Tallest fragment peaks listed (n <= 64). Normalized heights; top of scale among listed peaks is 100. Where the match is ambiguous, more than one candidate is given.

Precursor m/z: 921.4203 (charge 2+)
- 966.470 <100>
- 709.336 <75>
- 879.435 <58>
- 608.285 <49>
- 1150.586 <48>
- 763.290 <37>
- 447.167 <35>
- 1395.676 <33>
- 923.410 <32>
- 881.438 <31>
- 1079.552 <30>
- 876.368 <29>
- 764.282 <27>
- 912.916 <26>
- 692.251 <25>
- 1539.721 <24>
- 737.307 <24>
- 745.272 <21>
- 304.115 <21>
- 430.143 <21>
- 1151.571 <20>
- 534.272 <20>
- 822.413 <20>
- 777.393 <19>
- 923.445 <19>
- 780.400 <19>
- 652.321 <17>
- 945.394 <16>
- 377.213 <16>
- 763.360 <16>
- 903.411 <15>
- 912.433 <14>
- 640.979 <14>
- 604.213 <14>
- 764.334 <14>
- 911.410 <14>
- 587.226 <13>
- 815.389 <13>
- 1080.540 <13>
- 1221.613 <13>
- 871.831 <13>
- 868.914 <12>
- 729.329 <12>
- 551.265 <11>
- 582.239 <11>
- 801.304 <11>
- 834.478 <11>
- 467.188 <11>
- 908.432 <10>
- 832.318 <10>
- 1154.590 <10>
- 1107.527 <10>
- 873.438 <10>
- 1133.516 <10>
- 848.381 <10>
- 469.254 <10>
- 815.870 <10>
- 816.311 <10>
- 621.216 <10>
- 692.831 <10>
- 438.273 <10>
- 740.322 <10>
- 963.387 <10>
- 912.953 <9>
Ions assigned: y3 (377.213), y4 (551.265), y5 (608.285), y6 (709.336), y7 (822.413), y8 (879.435), y9 (966.470), y10 (1079.552), y11 (1150.586), y12 (1221.613), y13 (1395.676), y15 (1539.721), b4 (447.167), b5 (621.216), b6 (692.251), b7 (763.290), b8 (876.368), b9 (963.387), b11 (1133.516), b4-NH3 (430.143), b7-H2O (745.272), b9-H2O (945.394), a8 (848.381), precursor-NH3++ (912.916)
Proposed peptides:
1. C[Propionamide]QGSC[Propionamide]AALSGLTGC[Propionamide]TTR: 0.99
Formula: C71H124N24O27S3
Calculated mass: 1840.8230 Da
Error: +1.7 ppm
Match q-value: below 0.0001
Protein: IgGFc-binding protein (FCGBP, Q9Y6R7)
Neutral mass: 1840.826 Da
Cleavage: one end was not made by the enzyme
Stretches of unproven order: C1-Q2, G3-S4, T15-R17

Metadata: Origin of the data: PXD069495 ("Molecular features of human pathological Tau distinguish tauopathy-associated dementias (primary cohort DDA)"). The biological material was derived from Homo sapiens. Pathological Tau was isolated from post-mortem brains of people with different tauopathies (Alzheimer disease, familial AD, chronic traumatic encephalopathy, corticobasal degeneration, Pick's disease, progressive supranuclear palsy, dementia with Lewy bodies) and healthy controls to map disease-specific post-translational modifications. This subset holds data-dependent acquisition runs of sarkosyl-insoluble Tau fractions from Alzheimer disease and chronic traumatic encephalopathy cases. Conditions of this sample: material: cerebral cortex; clinical group: Alzheimer disease; extract: sarkosyl-insoluble fraction. Digestion of the proteins employed trypsin. Instrument | timsTOF Pro.